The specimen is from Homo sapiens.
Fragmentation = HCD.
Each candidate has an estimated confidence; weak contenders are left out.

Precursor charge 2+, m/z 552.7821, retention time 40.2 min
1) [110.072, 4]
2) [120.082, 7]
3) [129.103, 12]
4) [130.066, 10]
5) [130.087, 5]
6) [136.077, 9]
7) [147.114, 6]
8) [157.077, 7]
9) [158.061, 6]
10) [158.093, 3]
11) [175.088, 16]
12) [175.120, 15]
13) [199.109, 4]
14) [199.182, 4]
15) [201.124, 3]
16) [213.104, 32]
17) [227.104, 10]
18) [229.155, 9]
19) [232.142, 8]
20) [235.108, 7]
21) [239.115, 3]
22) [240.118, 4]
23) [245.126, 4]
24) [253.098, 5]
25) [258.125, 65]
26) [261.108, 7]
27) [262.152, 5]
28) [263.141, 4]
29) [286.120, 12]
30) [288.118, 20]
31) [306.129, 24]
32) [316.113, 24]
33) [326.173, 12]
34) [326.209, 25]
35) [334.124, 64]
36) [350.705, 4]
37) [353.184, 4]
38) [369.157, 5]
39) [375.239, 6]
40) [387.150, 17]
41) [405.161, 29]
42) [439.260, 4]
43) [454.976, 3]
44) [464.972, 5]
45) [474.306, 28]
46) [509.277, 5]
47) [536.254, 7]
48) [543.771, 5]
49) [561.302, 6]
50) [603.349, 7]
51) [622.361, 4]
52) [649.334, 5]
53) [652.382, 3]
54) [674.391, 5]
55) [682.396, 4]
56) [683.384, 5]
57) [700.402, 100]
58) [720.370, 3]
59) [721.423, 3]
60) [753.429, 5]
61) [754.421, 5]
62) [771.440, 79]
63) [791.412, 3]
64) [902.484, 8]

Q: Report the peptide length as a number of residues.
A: The peptide has 9 residues.

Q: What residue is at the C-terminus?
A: R = arginine.

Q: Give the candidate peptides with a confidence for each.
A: WM[Oxidation]APEVISR
Est. probability: 95%

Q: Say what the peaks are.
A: 175.120 (y_1), 262.152 (y_2), 375.239 (y_3), 474.306 (y_4), 603.349 (y_5), 700.402 (y_6), 350.705 (y_6(2+)), 771.440 (y_7), 334.124 (b_2), 405.161 (b_3), 158.093 (y_1-NH3), 245.126 (y_2-NH3), 682.396 (y_6-H2O), 753.429 (y_7-H2O), 316.113 (b_2-H2O), 387.150 (b_3-H2O), 306.129 (a_2), 543.771 (prec-H2O(2+)), 199.109 (int(PE-CO)), 201.124 (int(IS)), 227.104 (int(PE)), 326.173 (int(PEV)), 439.260 (int(PEVI))

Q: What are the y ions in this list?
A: y1, y2, y3, y4, y5, y6 and y7.

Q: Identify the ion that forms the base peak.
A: It is y_6 at m/z 700.402: the last 6 residues (PEVISR), charge 1+.